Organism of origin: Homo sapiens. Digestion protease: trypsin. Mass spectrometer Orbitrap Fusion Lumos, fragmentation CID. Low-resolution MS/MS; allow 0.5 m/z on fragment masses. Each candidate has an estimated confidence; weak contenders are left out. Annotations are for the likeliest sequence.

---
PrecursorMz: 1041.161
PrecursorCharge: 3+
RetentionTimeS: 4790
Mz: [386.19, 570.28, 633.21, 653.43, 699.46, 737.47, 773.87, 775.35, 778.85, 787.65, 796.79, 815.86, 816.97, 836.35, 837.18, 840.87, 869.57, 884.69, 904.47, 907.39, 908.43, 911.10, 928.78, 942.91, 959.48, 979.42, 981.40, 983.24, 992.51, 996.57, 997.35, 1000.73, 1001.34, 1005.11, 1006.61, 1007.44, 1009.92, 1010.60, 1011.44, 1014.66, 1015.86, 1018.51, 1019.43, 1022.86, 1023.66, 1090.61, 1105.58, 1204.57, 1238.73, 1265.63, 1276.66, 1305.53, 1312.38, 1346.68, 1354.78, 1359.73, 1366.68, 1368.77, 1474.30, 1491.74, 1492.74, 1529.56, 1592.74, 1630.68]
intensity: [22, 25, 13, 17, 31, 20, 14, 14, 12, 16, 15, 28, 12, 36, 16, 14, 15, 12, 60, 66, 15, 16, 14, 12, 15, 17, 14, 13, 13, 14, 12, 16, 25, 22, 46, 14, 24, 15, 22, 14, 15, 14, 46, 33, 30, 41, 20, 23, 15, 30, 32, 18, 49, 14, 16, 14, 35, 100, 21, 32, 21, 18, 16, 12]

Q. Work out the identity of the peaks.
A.
386.19 → y3
570.28 → y5
699.46 → y6
836.35 → y7
907.39 → y8
1006.61 → y9
1105.58 → y10
1265.63 → y11
1366.68 → y12
1529.56 → y13
1630.68 → y14
815.86 → y14^2
959.48 → y17^2
1238.73 → y21^2
1346.68 → y23^2
775.35 → b5
904.47 → b6
1090.61 → b7
1204.57 → b8
1305.53 → b9
1491.74 → b11
1592.74 → b12
796.79 → b12^2
928.78 → b14^2
1276.66 → b20^2
1312.38 → b21^2
1368.77 → b22^2
1474.30 → b24^2
1359.73 → b22-18^2
837.18 → y7 isotope
908.43 → y8 isotope
1007.44 → y9 isotope
1492.74 → b11 isotope

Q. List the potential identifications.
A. (tmt)-TVSEEEWNTGETYTC(cam)VVAHEALPNR
Match probability: 99%